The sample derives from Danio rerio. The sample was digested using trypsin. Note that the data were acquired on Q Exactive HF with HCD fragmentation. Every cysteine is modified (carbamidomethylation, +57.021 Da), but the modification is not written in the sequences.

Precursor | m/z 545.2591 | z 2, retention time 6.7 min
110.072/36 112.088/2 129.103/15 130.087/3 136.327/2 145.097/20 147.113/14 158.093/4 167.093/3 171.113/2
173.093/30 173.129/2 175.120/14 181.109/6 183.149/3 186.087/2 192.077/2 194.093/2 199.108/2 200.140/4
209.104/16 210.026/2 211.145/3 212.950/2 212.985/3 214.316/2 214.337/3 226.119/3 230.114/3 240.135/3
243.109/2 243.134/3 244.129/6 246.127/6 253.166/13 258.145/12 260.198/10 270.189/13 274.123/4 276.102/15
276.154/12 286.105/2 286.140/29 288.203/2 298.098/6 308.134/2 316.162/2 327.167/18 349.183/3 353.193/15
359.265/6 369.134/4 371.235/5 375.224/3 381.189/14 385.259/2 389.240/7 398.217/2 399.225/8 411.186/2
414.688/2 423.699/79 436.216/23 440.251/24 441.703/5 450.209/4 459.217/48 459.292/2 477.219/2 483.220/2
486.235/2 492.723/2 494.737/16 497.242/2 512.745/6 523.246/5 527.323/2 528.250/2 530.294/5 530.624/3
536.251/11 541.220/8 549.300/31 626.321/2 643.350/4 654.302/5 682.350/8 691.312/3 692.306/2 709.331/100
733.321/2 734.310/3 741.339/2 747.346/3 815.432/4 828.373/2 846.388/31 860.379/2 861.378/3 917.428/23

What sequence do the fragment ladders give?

The 2+ precursor at m/z 545.2591 corresponds to a neutral mass of 1088.504 Da.

Stepping through the y ions from the C-terminus, beginning from water plus a proton (19.018):
y1 175.120: +156.102 = R
y3 349.183: +174.063 = a mass that would fit S + S
y4 436.216: +87.033 = S
y5 549.300: +113.084 = L/I
y6 709.331: +160.031 = C(+57.02)
y7 846.388: +137.057 = H
y8 917.428: +71.040 = A
MH+ exceeds the last y ion by 172.08, corresponding to tentatively A + T, order unknown

We read the b series from the N-terminus, starting from a proton (1.007):
b2 173.093: +172.086 = tentatively A + T, order unknown
b3 244.129: +71.036 = A
b4 381.189: +137.060 = H
b5 541.220: +160.031 = C(+57.02)
b6 654.302: +113.082 = L/I
b7 741.339: +87.037 = S
b8 828.373: +87.034 = S
Delta (MH+ - H2O - last b): 243.13 = tentatively D + K, or R + S, order unknown

From b 828.373, y 175.120 and the neutral mass: 87.03 = S

The steps fix (172.086 Da)AHCLSSSR, where a mass stands for residues that they leave open. Any L could be I.

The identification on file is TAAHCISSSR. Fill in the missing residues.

The gap of 172.086 is TA, calculated 172.085.
The whole peptide comes to 1088.503 Da, against 1088.504 measured.

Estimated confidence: secure, 99%
Matched peaks:
709.331: y6
423.699: y7 2+
459.217: y8 2+
110.072: immonium H
549.300: y5
846.388: y7
173.093: b2
917.428: y8
436.216: y4
145.097: a2
209.104: AH internal
494.737: y9 2+
353.193: a4
381.189: b4
175.120: y1
536.251: p-H2O 2+
541.220: b5
244.129: b3
181.109: AH-CO internal
246.127: CI-CO internal
298.098: HC internal
654.302: b6
158.093: y1-NH3
450.209: y8-H2O 2+
274.123: CI internal
369.134: AHC internal
349.183: y3
226.119: b3-H2O
692.306: y6-NH3
414.688: b8 2+
828.373: b8
112.088: immonium R-NH3
741.339: b7